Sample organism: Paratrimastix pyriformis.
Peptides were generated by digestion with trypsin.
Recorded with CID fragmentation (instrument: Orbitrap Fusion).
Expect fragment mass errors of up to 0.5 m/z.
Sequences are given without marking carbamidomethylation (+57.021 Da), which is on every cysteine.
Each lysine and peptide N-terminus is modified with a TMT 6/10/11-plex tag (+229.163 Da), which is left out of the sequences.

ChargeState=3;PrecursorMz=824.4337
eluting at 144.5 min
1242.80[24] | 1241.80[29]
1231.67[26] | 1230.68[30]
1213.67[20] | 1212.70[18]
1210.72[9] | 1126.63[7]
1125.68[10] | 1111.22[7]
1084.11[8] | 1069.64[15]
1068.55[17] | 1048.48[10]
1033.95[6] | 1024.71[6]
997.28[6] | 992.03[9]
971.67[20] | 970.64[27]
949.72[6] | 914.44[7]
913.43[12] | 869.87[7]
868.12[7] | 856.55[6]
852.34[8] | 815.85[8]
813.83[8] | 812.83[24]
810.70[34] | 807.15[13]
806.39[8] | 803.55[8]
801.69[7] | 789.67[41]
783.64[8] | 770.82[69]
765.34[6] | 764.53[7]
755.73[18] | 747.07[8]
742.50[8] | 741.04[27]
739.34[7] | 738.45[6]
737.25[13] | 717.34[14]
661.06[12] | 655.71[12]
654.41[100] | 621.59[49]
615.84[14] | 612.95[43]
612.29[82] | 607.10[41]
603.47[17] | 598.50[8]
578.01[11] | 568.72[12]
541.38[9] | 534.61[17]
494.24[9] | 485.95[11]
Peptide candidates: {"TPIITTGGPSSPPALDPSFTAAGS": "probable"}
Modified residues: only the fixed ones
Calculated mass: 2470.2794 Da
Error: -0.1 ppm
Bonds covered: 8 of 23
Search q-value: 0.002
From protein: Uncharacterized protein (PAPYR_10355, A0ABQ8UAC9)
Position in protein: 126-149
Neutral mass: 2470.279 Da
What each peak is:
654.41 b4
621.59 b11++
810.70 b15++
1230.68 y13
1241.80 b11
970.64 b8
1231.67 y13 isotope
1242.80 b11 isotope
971.67 b8 isotope
1212.70 y13-H2O
661.06 b12-H2O++
541.38 b3
1084.11 b20++
852.34 y9
868.12 b16++
801.69 b15-H2O++
1024.71 b19-H2O++
856.55 b6